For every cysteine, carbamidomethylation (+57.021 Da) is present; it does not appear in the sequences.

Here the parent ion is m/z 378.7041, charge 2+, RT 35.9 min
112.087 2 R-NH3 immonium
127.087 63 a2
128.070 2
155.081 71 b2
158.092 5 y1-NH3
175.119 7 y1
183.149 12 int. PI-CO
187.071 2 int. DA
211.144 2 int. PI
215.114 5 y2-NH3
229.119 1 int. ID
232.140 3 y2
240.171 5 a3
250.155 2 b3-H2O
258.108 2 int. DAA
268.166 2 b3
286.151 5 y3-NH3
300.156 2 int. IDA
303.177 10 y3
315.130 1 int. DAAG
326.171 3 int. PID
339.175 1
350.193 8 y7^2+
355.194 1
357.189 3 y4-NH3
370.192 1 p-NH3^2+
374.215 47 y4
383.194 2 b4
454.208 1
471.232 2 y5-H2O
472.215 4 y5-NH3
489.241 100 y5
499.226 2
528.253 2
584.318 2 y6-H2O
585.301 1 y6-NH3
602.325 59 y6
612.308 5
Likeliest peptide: GPIDAAGR [almost certain]
Modified residues: none; Chemical formula: C31H53N11O11; Monoisotopic mass: 755.3926 Da; Matched intensity: 97%; Cleavages seen: 7 of 7; Neutral mass: 755.394 Da

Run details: Sample origin: Saccharomyces cerevisiae. Experimental condition: material: mitochondria. Protein cleavage by trypsin. Data were collected on Orbitrap Exploris 480.